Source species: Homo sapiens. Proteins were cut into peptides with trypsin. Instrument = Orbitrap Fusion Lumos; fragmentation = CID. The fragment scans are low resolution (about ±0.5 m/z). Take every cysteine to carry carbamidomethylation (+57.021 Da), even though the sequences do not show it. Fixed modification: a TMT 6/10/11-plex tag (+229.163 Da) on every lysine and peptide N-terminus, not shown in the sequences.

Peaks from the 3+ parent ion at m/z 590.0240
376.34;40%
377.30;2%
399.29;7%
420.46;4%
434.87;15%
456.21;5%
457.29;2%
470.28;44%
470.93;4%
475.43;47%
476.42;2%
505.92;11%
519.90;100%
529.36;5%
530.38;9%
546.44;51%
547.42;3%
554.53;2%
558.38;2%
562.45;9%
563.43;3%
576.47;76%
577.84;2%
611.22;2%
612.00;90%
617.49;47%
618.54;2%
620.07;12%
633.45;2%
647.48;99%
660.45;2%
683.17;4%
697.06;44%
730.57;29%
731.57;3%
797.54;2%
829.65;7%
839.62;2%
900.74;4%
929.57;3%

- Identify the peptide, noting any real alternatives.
  AVEMHAAVIAAVK (0.99)

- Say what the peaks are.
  {"y(1)": 376.34, "y(1) iso1": 377.30, "b(5)^2+": 399.29, "b(6)^2+": 434.87, "b(7)^2+": 470.28, "y(2)": 475.43, "y(2) iso1": 476.42, "b(8)^2+": 519.90, "b(3)": 529.36, "y(3)": 546.44, "y(3) iso1": 547.42, "b(9)^2+": 576.47, "b(10)^2+": 612.00, "y(4)": 617.49, "y(4) iso1": 618.54, "b(11)^2+": 647.48, "b(4)": 660.45, "b(12)^2+": 697.06, "y(5)": 730.57, "y(5) iso1": 731.57, "b(5)": 797.54, "y(6)": 829.65, "y(7)": 900.74}

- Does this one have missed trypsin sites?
  None were missed.